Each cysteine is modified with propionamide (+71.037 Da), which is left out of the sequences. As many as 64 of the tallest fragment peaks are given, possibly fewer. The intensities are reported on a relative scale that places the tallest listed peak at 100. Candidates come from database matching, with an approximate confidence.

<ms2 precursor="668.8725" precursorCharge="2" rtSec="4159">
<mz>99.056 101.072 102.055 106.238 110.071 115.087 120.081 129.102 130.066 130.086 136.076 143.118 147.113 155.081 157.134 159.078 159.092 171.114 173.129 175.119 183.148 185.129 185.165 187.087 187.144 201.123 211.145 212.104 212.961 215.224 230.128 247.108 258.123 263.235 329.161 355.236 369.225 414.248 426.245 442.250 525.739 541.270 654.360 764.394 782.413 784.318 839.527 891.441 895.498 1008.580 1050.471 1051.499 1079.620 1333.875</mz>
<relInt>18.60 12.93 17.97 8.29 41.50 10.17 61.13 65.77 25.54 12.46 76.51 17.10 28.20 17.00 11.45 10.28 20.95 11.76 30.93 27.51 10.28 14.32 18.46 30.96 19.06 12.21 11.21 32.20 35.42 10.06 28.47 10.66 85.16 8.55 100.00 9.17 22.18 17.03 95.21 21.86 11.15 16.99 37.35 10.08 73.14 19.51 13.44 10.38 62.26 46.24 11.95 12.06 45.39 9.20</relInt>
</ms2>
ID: AWALLQLDGPPR
ID confidence: 99%
Modified residues: none; Chemical formula: C62H97N17O16; Theoretical neutral mass: 1335.7299 Da; Explained intensity: 52%; Cleavages seen: 9 of 11; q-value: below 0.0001; Taxon: Bos taurus; Stretches of unproven order: A1-W2
Peak labels: 101.07: imm(Q), 155.08: internal GP, 157.13: internal AL-CO, 159.09: imm(W), 175.12: y1, 185.13: internal AL, 230.13: a2, 258.12: b2, 329.16: b3, 355.24: internal LLQ, 369.23: y3, 414.25: a4, 426.25: y4, 442.25: b4, 541.27: y5, 654.36: y6, 764.39: y7-H2O, 782.41: y7, 895.50: y8, 1008.58: y9, 1079.62: y10

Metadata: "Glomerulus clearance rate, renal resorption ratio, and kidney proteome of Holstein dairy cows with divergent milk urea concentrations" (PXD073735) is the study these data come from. The sample was taken from Bos taurus. Experimental condition: strain: German Holstein; material: kidney cortex and medulla; medium: total mixed ration, 15% crude protein. Digestion enzyme: trypsin. Note that the instrument was Q Exactive HF.